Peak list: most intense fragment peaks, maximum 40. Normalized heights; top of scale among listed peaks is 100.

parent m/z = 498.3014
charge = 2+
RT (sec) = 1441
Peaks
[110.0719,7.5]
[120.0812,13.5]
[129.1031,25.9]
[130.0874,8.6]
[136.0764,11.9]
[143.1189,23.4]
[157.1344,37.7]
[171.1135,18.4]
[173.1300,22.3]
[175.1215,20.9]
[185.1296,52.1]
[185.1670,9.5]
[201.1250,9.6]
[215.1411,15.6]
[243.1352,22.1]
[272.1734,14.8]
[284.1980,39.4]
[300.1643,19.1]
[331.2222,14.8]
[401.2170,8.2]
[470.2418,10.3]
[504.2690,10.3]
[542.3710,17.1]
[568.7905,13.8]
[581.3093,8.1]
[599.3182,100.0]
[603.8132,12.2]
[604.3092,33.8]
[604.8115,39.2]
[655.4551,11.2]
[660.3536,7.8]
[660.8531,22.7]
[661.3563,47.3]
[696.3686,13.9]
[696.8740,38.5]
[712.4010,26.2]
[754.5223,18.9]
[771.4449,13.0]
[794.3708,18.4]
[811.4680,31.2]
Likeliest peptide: AIVLPTPER
Confidence: 0.99
Could also be: nothing close
Formula: C45H78N12O13; Intensity explained: 39%; Residues whose order the peaks leave open: A1-I2, P5-T6, P7-E8
Labelled peaks: 157.1344 is a2+, 175.1215 is y1+, 185.1296 is b2+, 284.1980 is b3+, 300.1643 is y5++, 401.2170 is y3+, 581.3093 is y5-H2O+, 599.3182 is y5+, 712.4010 is y6+, 811.4680 is y7+

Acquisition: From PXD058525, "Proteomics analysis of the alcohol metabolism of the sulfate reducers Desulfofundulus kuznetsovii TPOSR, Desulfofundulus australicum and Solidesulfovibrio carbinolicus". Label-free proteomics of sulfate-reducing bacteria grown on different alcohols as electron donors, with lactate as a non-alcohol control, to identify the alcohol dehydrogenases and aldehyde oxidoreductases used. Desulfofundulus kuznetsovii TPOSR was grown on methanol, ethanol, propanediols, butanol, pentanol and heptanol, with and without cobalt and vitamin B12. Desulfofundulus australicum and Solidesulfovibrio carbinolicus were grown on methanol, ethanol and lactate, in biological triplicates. Sample conditions: material: cells; genotype: wild type; treatment: electron donor: methanol; dose: 20 mM; medium: sulfate basal medium with cobalt and vitamin B12; time: mid-exponential phase. The protease used was trypsin. Run on Orbitrap Exploris 480, fragmented with HCD.